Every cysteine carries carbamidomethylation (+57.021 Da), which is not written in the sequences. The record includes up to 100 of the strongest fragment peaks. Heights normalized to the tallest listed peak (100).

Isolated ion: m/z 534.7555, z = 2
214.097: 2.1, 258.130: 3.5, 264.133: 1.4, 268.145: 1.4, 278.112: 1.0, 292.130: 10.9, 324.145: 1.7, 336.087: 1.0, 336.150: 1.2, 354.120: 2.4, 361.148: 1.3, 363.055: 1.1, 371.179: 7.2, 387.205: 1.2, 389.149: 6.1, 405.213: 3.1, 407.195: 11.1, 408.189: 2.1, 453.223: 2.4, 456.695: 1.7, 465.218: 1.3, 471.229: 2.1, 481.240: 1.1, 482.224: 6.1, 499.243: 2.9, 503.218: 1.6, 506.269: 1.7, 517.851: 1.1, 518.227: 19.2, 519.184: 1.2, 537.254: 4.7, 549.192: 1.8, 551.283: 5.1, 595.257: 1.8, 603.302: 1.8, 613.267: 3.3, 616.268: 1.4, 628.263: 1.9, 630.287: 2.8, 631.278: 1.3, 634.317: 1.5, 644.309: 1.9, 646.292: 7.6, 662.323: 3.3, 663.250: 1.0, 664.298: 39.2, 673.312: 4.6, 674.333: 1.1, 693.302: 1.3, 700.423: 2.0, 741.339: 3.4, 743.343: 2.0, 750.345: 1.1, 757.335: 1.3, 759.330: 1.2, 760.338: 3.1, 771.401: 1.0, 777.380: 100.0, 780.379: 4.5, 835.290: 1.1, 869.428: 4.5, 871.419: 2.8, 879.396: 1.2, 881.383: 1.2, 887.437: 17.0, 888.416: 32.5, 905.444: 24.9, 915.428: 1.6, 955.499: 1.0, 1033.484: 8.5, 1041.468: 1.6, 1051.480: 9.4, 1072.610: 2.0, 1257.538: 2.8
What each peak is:
y3	407.195
y5	664.298
y6	777.380
y7	905.444
y7^2+	453.223
b2	292.130
b3	405.213
b5	662.323
y4-17	518.227
y5-18	646.292
y7-18	887.437
y7-17	888.416
b3-18	387.205
b5-18	644.309
a2	264.133
a5	634.317
int(EQM)	389.149
Top candidate: YQLEQMEK 99%
Matched intensity: 67%; Backbone bonds with an ion: 4 of 7; Observed mass: 1067.496 Da

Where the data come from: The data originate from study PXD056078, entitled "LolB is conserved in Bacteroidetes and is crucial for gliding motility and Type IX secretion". Source organism: Flavobacterium johnsoniae. Proteins were digested with trypsin. The instrument in this experiment was timsTOF Pro.